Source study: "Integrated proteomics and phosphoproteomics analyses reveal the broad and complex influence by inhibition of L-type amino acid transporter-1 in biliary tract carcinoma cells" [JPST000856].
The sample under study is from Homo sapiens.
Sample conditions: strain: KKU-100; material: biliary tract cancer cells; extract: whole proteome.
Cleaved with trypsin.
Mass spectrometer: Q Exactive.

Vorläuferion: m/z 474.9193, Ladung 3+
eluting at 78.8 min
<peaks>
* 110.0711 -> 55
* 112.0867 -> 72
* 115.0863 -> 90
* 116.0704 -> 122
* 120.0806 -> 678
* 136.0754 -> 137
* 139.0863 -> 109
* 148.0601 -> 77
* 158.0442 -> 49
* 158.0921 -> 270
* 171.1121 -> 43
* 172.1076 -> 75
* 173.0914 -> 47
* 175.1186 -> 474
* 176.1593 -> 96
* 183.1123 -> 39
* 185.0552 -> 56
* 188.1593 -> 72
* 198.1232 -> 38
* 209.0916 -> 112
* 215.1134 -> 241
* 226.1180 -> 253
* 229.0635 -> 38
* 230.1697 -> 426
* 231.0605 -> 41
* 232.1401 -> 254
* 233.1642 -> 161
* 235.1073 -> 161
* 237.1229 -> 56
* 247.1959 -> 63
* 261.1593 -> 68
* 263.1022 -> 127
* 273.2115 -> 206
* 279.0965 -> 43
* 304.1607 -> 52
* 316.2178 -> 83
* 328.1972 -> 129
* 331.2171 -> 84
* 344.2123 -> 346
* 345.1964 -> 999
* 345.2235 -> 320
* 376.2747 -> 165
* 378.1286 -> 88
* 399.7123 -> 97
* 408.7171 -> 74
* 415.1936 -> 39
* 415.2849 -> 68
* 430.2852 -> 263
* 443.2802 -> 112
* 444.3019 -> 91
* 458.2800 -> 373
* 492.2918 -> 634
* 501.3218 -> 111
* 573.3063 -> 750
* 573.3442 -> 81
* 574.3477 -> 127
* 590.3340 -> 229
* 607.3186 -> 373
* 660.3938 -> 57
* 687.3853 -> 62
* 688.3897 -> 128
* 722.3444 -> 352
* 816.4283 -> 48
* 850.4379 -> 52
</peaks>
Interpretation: DLDK(+229.16)DDFLGR (confident)
PTMs: a TMT 6/10/11-plex tag on K4
Elemental formula: C59[13C]4H100N15[15N]O21
Intensity explained: 41%
Backbone bonds with an ion: 6 of 9
From protein: Extended synaptotagmin-1 (ESYT1, Q9BSJ8)
Organism: Homo sapiens
Precursor neutral mass: 1421.736 Da
Residues the ladder does not order: D1-K4
Fragment assignments:
<peaks>
* 110.0711 -> 55 ?
* 112.0867 -> 72 Imm-R-NH3
* 115.0863 -> 90 ?
* 116.0704 -> 122 ?
* 120.0806 -> 678 Imm-F
* 136.0754 -> 137 ?
* 139.0863 -> 109 ?
* 148.0601 -> 77 ?
* 158.0442 -> 49 ?
* 158.0921 -> 270 y1-NH3+
* 171.1121 -> 43 ?
* 172.1076 -> 75 ?
* 173.0914 -> 47 ?
* 175.1186 -> 474 y1+
* 176.1593 -> 96 ?
* 183.1123 -> 39 ?
* 185.0552 -> 56 ?
* 188.1593 -> 72 ?
* 198.1232 -> 38 ?
* 209.0916 -> 112 ?
* 215.1134 -> 241 y2-NH3+
* 226.1180 -> 253 ?
* 229.0635 -> 38 ?
* 230.1697 -> 426 whole tag
* 231.0605 -> 41 ?
* 232.1401 -> 254 y2+
* 233.1642 -> 161 ?
* 235.1073 -> 161 ?
* 237.1229 -> 56 ?
* 247.1959 -> 63 ?
* 261.1593 -> 68 ?
* 263.1022 -> 127 ?
* 273.2115 -> 206 ?
* 279.0965 -> 43 ?
* 304.1607 -> 52 y5++
* 316.2178 -> 83 ?
* 328.1972 -> 129 y3-NH3+
* 331.2171 -> 84 ?
* 344.2123 -> 346 ?
* 345.1964 -> 999 ?
* 345.2235 -> 320 y3+
* 376.2747 -> 165 ?
* 378.1286 -> 88 internal DDF
* 399.7123 -> 97 b5-H2O++
* 408.7171 -> 74 b5++
* 415.1936 -> 39 ?
* 415.2849 -> 68 ?
* 430.2852 -> 263 ?
* 443.2802 -> 112 ?
* 444.3019 -> 91 ?
* 458.2800 -> 373 ?
* 492.2918 -> 634 y4+
* 501.3218 -> 111 ?
* 573.3063 -> 750 ?
* 573.3442 -> 81 ?
* 574.3477 -> 127 ?
* 590.3340 -> 229 ?
* 607.3186 -> 373 y5+
* 660.3938 -> 57 ?
* 687.3853 -> 62 ?
* 688.3897 -> 128 ?
* 722.3444 -> 352 y6+
* 816.4283 -> 48 b5+
* 850.4379 -> 52 ?
</peaks>